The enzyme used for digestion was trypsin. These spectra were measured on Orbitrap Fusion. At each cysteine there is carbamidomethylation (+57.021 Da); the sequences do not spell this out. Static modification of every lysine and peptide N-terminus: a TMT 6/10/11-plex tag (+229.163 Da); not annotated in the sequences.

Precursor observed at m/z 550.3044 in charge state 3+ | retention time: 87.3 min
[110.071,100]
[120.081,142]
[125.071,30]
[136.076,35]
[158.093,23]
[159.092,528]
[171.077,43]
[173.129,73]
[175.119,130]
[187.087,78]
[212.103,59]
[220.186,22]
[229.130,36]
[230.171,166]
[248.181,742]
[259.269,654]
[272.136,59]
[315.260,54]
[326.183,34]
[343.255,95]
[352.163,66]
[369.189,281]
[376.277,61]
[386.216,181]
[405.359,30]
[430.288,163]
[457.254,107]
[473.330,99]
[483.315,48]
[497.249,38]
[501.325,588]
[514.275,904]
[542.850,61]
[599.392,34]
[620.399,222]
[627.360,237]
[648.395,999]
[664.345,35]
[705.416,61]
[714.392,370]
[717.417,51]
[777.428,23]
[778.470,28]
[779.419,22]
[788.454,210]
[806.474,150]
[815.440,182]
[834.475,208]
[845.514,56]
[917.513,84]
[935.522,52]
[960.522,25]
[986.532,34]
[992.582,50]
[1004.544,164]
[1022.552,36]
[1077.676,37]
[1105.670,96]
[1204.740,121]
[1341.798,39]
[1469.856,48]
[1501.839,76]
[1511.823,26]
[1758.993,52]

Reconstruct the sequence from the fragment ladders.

With m/z 550.3044 and charge 3+, the precursor has a neutral mass of 1647.891 Da.

y fragments, read from the C-terminus, starting with one water and one proton (19.018):
y1 175.119: +156.101 = R
y3 386.216: +211.097 = possibly N + P
y4 457.254: +71.038 = A
y5 514.275: +57.021 = G
y6 627.360: +113.085 = L/I
y7 714.392: +87.032 = S
y8 815.440: +101.048 = T
From the last y ion up to MH+: 833.46 = a gap that this step does not resolve

With a proton (1.007) as the starting point, the b ladder from the N-terminus reads:
b1 343.255: +342.248 = L/I with the terminal +229.16
b2 430.288: +87.033 = S
b3 501.325: +71.037 = A
b4 648.395: +147.070 = F
b5 834.475: +186.080 = W
b6 935.522: +101.047 = T
b7 1022.552: +87.030 = S

From these steps alone: LSAFWTSLGA(211.097 Da)R. Mass does not tell L from I, so L stands for either.

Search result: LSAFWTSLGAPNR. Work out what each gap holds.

211.097 Da is PN, whose residues add up to 211.096.
Whole peptide: calculated 1647.894 Da, measured 1647.891.

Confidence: 0.99
Fragment ions: 175.12 [y1], 386.22 [y3], 457.25 [y4], 229.13 [y4^2], 514.28 [y5], 627.36 [y6], 714.39 [y7], 815.44 [y8], 343.26 [b1], 430.29 [b2], 501.33 [b3], 648.40 [b4], 834.48 [b5], 935.52 [b6], 1022.55 [b7], 158.09 [y1-NH3], 272.14 [y2-NH3], 369.19 [y3-NH3], 497.25 [y5-NH3], 483.32 [b3-H2O], 917.51 [b6-H2O], 1004.54 [b7-H2O], 315.26 [a1], 473.33 [a3], 620.40 [a4], 806.47 [a5], 212.10 [internal PN], 120.08 [imm F], 159.09 [imm W], 230.17 [tag ion]